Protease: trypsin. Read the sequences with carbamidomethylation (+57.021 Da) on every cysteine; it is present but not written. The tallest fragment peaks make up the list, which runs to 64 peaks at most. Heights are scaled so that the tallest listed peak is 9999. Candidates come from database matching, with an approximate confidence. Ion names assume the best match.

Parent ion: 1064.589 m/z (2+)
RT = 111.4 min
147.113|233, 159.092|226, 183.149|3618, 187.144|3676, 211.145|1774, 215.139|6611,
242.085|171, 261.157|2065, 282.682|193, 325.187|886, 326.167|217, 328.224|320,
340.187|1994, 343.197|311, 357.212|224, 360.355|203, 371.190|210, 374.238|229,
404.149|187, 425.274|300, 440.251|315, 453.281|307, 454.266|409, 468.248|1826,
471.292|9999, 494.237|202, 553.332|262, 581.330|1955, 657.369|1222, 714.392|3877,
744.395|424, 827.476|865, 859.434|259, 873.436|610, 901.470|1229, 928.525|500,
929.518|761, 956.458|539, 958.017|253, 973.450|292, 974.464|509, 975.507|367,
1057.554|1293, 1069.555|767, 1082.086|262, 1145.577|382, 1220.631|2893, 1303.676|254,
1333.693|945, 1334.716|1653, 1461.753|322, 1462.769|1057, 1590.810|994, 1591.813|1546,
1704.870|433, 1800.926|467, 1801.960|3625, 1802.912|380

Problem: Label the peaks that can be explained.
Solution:
y1	147.113
immonium W	159.092
internal IP-28	183.149
a2	187.144
internal IP	211.145
b2	215.139
y2	261.157
internal PLN	325.187
b3	328.224
internal PIE	340.187
y3-17	357.212
internal IEQ	371.190
y3	374.238
b4	425.274
y4-18	453.281
y4-17	454.266
internal PIEQ	468.248
y4	471.292
internal PIEQL	581.330
y5	657.369
y6	714.392
internal PIEQLY	744.395
y7	827.476
y8	928.525
y9	1057.554
y10	1220.631
y11	1333.693
y12	1461.753
y13	1590.810
y13 isotope	1591.813
y15	1800.926

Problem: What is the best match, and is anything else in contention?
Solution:
1) TLIPIEQLYETIGWPLNK 0.99

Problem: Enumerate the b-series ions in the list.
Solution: b2, b3 and b4.

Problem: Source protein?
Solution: Eukaryotic translation initiation factor 2 subunit alpha (SMACR_00938, A0A8S8ZPQ3), residues 119 to 136.

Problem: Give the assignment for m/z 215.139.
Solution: m/z 215.139 is due to b2, that is, the first 2 residues (TL), charge 1+.